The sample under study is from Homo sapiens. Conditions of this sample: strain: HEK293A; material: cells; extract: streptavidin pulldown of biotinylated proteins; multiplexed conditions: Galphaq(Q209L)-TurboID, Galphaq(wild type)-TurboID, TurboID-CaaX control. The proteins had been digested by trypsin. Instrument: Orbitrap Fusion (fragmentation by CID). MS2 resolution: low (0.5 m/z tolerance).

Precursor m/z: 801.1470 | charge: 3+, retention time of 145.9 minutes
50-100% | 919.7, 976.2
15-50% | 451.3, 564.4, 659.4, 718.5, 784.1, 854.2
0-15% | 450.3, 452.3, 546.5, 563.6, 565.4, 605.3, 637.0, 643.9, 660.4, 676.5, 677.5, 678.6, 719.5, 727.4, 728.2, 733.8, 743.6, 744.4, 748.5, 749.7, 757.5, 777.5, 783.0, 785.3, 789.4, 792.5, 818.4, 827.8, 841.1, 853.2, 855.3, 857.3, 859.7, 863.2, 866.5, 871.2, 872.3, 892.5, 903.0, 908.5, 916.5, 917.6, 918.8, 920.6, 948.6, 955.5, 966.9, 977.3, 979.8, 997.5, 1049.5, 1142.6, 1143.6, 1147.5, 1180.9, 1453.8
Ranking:
* [TMTpro]-AGLLPC[Carbamidomethyl]PEPTIISAILK[TMTpro] - 0.99
Mods: a TMTpro tag on the N-terminus, carbamidomethylation on C6 and a TMTpro tag on K17; Matched intensity: 78%; Bonds covered: 9 of 16; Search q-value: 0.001; Taxon: Homo sapiens; Precursor neutral mass: 2400.419 Da; Order not fixed by the main ion series: A1-L4, P5-C6, P7-E8, P9-I11
Explained peaks:
451.3  y1+
452.3  y1+ 13C
564.4  y2+
565.4  y2+ 13C
659.4  b4+
660.4  b4+ 13C
677.5  y3+
678.6  y3+ 13C
718.5  b11-H2O++
727.4  b11++
743.6  y11++
748.5  y4+
784.1  b12++
854.2  b14-H2O++
872.3  y13++
916.5  b6+
917.6  b6+ 13C
919.7  b15++
948.6  y6+
976.2  b16++
1142.6  b8+
1143.6  b8+ 13C
1453.8  b11+